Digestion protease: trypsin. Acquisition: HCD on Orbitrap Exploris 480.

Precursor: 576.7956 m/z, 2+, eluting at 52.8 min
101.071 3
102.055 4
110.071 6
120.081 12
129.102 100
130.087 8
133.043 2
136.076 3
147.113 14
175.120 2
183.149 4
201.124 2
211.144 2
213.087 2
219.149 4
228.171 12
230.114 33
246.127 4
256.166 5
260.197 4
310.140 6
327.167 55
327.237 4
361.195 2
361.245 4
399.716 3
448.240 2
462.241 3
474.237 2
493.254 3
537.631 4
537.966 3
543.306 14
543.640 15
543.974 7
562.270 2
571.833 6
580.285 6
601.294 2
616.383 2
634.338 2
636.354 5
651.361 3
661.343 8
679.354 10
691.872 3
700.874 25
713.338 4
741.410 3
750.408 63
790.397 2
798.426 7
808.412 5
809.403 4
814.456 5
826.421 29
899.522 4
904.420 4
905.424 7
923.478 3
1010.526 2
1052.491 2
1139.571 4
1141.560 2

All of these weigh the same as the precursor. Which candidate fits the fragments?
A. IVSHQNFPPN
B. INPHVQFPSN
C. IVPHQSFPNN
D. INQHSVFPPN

D, that is, INQHSVFPPN. Matched b and y ions: 7 for A, 1 for B, 0 for C and 9 for D.

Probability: 0.99
Identified fragments:
101.071,imm. Q
110.071,imm. H
120.081,imm. F
213.087,y2-NH3
230.114,y2
310.140,y3-NH3
327.167,y3
462.241,b8²⁺
474.237,y4
493.254,b4
562.270,b5-H2O
580.285,b5
651.361,a6
661.343,b6-H2O
679.354,b6
798.426,a7
808.412,b7-H2O
809.403,b7-NH3
826.421,b7
923.478,b8